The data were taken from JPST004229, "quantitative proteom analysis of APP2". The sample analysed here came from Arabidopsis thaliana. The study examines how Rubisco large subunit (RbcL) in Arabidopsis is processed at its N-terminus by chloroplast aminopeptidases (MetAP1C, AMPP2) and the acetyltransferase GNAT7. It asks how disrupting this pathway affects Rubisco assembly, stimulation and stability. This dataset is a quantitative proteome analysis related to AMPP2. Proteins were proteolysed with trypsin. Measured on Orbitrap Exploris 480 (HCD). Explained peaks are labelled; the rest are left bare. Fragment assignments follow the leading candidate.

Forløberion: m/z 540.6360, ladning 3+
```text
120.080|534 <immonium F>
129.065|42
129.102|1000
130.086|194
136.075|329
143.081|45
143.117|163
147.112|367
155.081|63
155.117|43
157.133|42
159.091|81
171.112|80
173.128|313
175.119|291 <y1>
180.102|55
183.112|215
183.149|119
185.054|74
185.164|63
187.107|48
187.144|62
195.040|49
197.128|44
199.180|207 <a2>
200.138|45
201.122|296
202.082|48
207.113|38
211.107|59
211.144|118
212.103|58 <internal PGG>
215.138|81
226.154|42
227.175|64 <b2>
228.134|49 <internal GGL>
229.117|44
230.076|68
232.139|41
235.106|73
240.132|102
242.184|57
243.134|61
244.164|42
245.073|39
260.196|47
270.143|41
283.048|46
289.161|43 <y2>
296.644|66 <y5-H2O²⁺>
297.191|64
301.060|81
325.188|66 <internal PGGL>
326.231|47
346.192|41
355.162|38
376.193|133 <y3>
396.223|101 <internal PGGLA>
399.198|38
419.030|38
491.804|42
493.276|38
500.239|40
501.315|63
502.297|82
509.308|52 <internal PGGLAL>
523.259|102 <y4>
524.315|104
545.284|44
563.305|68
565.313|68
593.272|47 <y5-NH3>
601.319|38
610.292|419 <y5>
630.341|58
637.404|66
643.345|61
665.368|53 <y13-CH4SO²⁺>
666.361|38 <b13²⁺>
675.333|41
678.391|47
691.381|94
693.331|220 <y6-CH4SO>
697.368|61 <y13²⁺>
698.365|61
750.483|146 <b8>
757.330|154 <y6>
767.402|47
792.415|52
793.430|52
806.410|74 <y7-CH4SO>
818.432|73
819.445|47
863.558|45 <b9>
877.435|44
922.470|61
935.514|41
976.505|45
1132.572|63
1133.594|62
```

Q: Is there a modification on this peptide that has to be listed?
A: Yes, it bears oxidation on M10.

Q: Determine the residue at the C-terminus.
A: Arginine, R.

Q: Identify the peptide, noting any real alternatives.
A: ILKPGGLALM(+15.99)SFSNR (secure)